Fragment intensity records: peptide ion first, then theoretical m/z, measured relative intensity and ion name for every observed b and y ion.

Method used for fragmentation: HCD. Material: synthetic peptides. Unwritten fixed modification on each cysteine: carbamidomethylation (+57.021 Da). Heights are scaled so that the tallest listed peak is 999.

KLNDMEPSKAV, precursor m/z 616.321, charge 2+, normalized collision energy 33
118.086: 114 <y1>
189.123: 302 <y2>
242.186: 142 <b2>
317.218: 242 <y3>
356.229: 153 <b3>
471.256: 341 <b4>
501.303: 642 <y5>
557.782: 562 <b10(2+)>
602.297: 172 <b5>
731.339: 999 <b6>
761.386: 133 <y7>
828.392: 156 <b7>
915.424: 998 <b8>
990.456: 405 <y9>
1043.519: 146 <b9>

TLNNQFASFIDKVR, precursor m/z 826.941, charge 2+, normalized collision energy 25
175.119: 155 <y1>
215.139: 92 <b2>
274.187: 64 <y2>
329.182: 46 <b3>
402.282: 239 <y3>
443.225: 95 <b4>
517.309: 121 <y4>
571.283: 179 <b5>
605.833: 16 <y10(2+)>
630.393: 86 <y5>
662.854: 190 <y11(2+)>
718.352: 78 <b6>
719.875: 999 <y12(2+)>
776.418: 110 <y13(2+)>
777.462: 156 <y6>
789.389: 52 <b7>
864.494: 340 <y7>
876.421: 17 <b8>
935.531: 439 <y8>
1082.599: 474 <y9>
1136.573: 14 <b10>
1210.658: 129 <y10>
1251.600: 42 <b11>
1324.701: 68 <y11>
1438.744: 47 <y12>
1478.764: 57 <b13>

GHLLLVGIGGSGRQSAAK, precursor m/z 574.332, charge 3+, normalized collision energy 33
147.113: 511 <y1>
195.088: 999 <b2>
218.150: 84 <y2>
308.172: 533 <b3>
421.256: 238 <b4>
459.741: 151 <y10(2+)>
516.283: 78 <y11(2+)>
534.340: 84 <b5>
544.794: 261 <y12(2+)>
594.328: 508 <y13(2+)>
650.870: 220 <y14(2+)>
707.412: 319 <y15(2+)>
763.954: 231 <y16(2+)>
861.454: 92 <y9>
918.475: 527 <y10>
1088.581: 260 <y12>
1187.649: 69 <y13>

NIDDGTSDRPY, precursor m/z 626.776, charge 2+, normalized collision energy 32
182.081: 45 <y1>
228.134: 138 <b2>
279.134: 91 <y2>
343.161: 24 <b3>
435.235: 144 <y3>
550.262: 40 <y4>
637.294: 179 <y5>
738.342: 78 <y6>
795.363: 442 <y7>
910.390: 344 <y8>
974.417: 26 <b9>
1025.417: 999 <y9>
1138.501: 14 <y10>

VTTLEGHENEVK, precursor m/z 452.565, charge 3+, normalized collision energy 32
147.113: 984 <y1>
201.123: 913 <b2>
246.181: 719 <y2>
378.188: 198 <y6(2+)>
406.698: 286 <y7(2+)>
471.220: 484 <y8(2+)>
489.267: 200 <y4>
527.762: 657 <y9(2+)>
578.286: 864 <y10(2+)>
618.309: 359 <y5>
628.810: 627 <y11(2+)>
755.368: 318 <y6>
812.390: 999 <y7>
941.432: 971 <y8>
1054.516: 324 <y9>
1110.506: 92 <b10>

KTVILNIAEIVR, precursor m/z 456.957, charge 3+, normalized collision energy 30
175.119: 215 <y1>
230.150: 38 <b2>
274.187: 117 <y2>
294.179: 36 <y5(2+)>
335.218: 39 <b6(2+)>
387.271: 357 <y3>
442.302: 309 <b4>
516.314: 960 <y4>
555.386: 228 <b5>
587.351: 999 <y5>
669.429: 466 <b6>
700.435: 117 <y6>
782.513: 159 <b7>
814.478: 52 <y7>